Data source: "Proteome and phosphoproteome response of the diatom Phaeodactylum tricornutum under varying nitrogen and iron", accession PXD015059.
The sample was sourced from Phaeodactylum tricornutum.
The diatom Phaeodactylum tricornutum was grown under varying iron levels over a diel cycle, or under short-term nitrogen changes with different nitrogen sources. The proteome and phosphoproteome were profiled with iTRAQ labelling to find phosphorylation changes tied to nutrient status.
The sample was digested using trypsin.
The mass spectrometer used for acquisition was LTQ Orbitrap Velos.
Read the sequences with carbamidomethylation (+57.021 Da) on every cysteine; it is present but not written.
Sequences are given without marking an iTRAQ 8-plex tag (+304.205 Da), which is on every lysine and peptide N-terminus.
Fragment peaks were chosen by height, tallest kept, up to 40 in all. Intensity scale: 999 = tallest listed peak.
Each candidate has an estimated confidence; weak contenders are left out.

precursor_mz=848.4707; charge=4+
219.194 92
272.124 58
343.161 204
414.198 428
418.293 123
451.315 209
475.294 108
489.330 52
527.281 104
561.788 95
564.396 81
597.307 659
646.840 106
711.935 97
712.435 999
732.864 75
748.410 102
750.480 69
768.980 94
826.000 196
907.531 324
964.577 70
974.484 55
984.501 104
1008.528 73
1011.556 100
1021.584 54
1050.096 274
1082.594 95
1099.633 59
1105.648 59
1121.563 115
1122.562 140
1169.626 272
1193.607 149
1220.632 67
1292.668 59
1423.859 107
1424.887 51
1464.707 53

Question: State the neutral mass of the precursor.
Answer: 3389.854 Da [(m/z − 1.00728) × 4].

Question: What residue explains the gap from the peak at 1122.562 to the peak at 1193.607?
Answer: The distance between the peaks is 71.045, which fits the residue mass of alanine (A), 71.037.

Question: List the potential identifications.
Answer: IASN[+0.9840]GPYNAVGDLYNIPGLSGKEK
Match confidence: strong
Lower-ranked matches: n/a

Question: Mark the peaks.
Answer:
- internal-VGD, 272.124
- internal-AVGD, 343.161
- b_1, 418.293
- y_1, 451.315
- y_8 3+, 475.294
- b_2, 489.330
- y_8 2+, 712.435
- b_5, 748.410
- y_9 2+, 768.980
- y_10 2+, 826.000
- y_11 2+, 907.531
- b_7, 1008.528
- y_13 2+, 1021.584
- y_14 2+, 1050.096
- y_15 2+, 1099.633
- b_8, 1122.562
- b_9, 1193.607
- b_10, 1292.668
- y_8, 1423.859
- b_12, 1464.707

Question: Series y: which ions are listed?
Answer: y1, y8, y9, y10, y11, y13, y14 and y15.

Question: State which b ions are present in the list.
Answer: b1, b2, b5, b7, b8, b9, b10 and b12.